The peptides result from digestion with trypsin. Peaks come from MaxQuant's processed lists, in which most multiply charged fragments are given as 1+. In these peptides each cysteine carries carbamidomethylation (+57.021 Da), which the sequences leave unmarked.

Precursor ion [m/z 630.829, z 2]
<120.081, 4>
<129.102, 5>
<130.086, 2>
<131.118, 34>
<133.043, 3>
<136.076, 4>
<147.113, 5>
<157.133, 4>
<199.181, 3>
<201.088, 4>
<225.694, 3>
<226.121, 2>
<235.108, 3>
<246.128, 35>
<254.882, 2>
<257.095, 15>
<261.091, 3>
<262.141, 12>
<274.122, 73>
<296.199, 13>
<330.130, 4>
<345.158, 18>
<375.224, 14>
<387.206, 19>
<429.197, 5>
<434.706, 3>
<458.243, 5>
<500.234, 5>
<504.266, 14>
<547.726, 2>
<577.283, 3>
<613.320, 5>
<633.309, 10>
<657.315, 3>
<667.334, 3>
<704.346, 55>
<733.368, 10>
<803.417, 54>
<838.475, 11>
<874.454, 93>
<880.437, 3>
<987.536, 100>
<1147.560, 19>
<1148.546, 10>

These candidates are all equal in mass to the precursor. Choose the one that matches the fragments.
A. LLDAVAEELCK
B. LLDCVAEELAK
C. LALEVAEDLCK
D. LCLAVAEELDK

Choice D (LCLAVAEELDK).

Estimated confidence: 99%
Labelled peaks: 129.10 = y1-H2O; 130.09 = y1-NH3; 133.04 = imm C(cam); 147.11 = y1; 201.09 = int AE; 246.13 = a2; 262.14 = y2; 274.12 = b2; 330.13 = int AEE; 345.16 = int CLA; 375.22 = y3; 387.21 = b3; 429.20 = int VAEE; 458.24 = b4; 504.27 = y4; 633.31 = y5; 704.35 = y6; 803.42 = y7; 874.45 = y8; 987.54 = y9; 1147.56 = y10